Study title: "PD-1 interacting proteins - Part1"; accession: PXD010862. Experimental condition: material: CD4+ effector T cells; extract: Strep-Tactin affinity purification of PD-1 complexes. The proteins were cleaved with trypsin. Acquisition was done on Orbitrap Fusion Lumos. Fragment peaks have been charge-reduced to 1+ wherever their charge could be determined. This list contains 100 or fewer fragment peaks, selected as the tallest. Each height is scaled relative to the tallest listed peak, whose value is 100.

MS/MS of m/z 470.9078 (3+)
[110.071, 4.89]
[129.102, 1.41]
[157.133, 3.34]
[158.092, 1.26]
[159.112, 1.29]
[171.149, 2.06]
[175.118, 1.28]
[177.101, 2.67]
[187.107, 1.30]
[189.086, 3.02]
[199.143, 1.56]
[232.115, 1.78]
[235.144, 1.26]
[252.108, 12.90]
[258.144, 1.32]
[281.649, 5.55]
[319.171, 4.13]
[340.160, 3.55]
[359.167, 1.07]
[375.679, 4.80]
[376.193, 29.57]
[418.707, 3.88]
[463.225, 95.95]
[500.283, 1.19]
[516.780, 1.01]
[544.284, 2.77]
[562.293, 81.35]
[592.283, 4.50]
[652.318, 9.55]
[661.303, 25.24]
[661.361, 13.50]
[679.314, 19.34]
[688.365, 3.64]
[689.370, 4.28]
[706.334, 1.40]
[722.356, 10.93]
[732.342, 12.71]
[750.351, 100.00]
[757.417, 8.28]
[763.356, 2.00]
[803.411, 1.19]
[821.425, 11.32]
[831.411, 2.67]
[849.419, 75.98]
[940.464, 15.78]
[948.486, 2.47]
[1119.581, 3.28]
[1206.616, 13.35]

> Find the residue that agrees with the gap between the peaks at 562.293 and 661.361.
gap=99.068; residue=valine (V); residue mass=99.068

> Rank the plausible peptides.
1) RGFSSGSAVVSGGSR, probability 0.99

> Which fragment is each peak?
175.118	y1
319.171	y3
376.193	y4
463.225	y5
232.115	y5²⁺
562.293	y6
281.649	y6²⁺
661.361	y7
592.283	b6
679.314	b7
340.160	b7²⁺
750.351	b8
375.679	b8²⁺
849.419	b9
948.486	b10
158.092	y1-NH3
359.167	y4-NH3
544.284	y6-H2O
661.303	b7-H2O
732.342	b8-H2O
831.411	b9-H2O
722.356	a8
821.425	a9
159.112	internal VS-CO
171.149	internal VV-CO
187.107	internal VS
199.143	internal VV
258.144	internal SAV

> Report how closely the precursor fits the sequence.
The expected m/z is 470.9077, making the error +0.3 ppm.

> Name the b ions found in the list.
b6, b7, b8, b9 and b10.